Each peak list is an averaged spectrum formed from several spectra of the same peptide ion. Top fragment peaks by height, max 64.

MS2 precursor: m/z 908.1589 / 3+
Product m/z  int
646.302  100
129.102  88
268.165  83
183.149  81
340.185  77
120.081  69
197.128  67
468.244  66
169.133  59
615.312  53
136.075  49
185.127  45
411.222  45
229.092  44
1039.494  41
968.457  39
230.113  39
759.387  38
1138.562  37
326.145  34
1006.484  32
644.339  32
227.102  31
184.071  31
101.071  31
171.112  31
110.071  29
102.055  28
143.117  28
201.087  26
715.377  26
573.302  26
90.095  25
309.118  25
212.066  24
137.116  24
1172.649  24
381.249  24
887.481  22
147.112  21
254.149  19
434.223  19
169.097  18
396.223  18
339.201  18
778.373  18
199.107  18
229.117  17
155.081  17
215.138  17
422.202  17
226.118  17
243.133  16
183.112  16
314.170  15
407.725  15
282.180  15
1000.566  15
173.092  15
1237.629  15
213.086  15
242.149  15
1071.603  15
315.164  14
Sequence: NNPLEAVTQAVNSLVTALKLPDESAK
Chance of being right: 90%
Molecular formula: C118H200N32O41; Calculated monoisotopic mass: 2721.4549 Da; Explained intensity: 26%; Cleavages seen: 10 of 25; Order taken from the database: L4-V15, P21-D22, E23-A25
Fragment assignments:
147.112 → y(1)
434.223 → y(4)
646.302 → y(6)
759.387 → y(7)
887.481 → y(8)
1000.566 → y(9)
1071.603 → y(10)
1172.649 → y(11)
229.092 → b(2)
326.145 → b(3)
129.102 → y(1)-H2O
212.066 → b(2)-NH3
309.118 → b(3)-NH3
422.202 → b(4)-NH3
101.071 → Imm-Q
102.055 → Imm-E

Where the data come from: Sample: Escherichia coli. Fragmentation was carried out by HCD.